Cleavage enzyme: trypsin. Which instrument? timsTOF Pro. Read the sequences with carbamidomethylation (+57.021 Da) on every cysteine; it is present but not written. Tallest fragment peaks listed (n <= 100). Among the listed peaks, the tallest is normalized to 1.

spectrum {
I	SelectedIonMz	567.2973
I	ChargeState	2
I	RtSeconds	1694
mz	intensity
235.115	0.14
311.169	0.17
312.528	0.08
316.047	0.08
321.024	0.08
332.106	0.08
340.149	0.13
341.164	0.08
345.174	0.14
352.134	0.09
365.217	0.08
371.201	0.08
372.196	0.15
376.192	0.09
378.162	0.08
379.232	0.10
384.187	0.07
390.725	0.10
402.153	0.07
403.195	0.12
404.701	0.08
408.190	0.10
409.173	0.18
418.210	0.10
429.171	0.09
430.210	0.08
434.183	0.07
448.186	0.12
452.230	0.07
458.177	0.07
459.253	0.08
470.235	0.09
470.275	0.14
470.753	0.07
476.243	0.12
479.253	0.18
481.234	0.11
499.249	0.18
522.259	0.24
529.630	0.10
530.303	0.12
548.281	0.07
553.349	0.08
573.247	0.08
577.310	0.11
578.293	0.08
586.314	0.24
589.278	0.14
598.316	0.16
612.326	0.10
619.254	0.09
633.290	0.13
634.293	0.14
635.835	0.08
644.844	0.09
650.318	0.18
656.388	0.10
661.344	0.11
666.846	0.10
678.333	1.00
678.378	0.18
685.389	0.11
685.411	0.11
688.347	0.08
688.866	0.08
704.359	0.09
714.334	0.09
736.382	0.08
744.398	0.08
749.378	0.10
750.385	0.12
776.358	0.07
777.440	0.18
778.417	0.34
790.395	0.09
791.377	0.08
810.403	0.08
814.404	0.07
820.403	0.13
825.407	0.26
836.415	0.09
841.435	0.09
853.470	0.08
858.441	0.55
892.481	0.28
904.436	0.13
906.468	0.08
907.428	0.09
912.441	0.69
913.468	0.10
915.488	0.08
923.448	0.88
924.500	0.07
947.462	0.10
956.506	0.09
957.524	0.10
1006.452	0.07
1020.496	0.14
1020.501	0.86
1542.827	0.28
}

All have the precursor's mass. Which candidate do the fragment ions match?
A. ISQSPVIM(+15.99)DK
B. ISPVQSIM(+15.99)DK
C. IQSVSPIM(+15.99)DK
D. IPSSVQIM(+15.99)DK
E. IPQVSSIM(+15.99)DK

The answer is D, IPSSVQIM(+15.99)DK. Matches among the b and y ions: 5 for A, 5 for B, 4 for C, 8 for D and 5 for E.

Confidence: 99%
Peaks accounted for: 345.174 (y3-CH4SO), 409.173 (y3), 522.259 (y4), 586.314 (y5-CH4SO), 612.326 (b6), 633.290 (y5-NH3), 650.318 (y5), 685.389 (y6-CH4SO), 749.378 (y6), 836.415 (y7), 923.448 (y8), 956.506 (y9-CH4SO), 1020.501 (y9)